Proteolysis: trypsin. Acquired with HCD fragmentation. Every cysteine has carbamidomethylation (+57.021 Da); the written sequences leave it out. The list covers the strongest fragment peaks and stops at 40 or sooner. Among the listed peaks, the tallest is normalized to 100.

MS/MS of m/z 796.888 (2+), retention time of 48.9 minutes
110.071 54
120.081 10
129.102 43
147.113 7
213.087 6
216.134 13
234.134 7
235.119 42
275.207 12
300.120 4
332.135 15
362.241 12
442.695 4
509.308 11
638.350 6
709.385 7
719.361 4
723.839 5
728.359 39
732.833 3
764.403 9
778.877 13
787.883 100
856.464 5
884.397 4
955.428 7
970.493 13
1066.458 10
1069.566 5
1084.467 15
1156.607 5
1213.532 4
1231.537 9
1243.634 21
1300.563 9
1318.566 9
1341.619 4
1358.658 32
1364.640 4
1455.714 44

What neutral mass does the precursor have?
Neutral mass: 1591.761 Da; formula: (m/z − 1.00728) × 2.

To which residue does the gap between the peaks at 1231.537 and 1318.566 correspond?
gap=87.029; residue=serine (S); residue mass=87.032

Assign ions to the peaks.
147.113: y1
275.207: y2
362.241: y3
509.308: y4
638.350: y5
709.385: y6
856.464: y7
970.493: y8
1069.566: y9
1156.607: y10
1243.634: y11
1358.658: y12
1455.714: y13
728.359: y13^2
235.119: b2
884.397: b8
442.695: b8^2
955.428: b9
1084.467: b10
1231.537: b11
1318.566: b12
723.839: b13^2
129.102: y1-H2O
1341.619: y12-NH3
719.361: y13-H2O^2
332.135: b3-H2O
1066.458: b10-H2O
1213.532: b11-H2O
1300.563: b12-H2O
787.883: parent-H2O^2
213.087: internal PD
216.134: internal SK
300.120: internal PDS
110.071: H immonium
120.081: F immonium

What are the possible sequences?
HPDSSVNFAEFSKK (very high, 99%)

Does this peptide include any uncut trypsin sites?
Cleavage was missed after K13, for a total of 1.

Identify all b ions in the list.
b2, b8, b9, b10, b11, b12 and b13.

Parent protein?
High mobility group protein B2 (HMGB2, P26583), residues 31 to 44.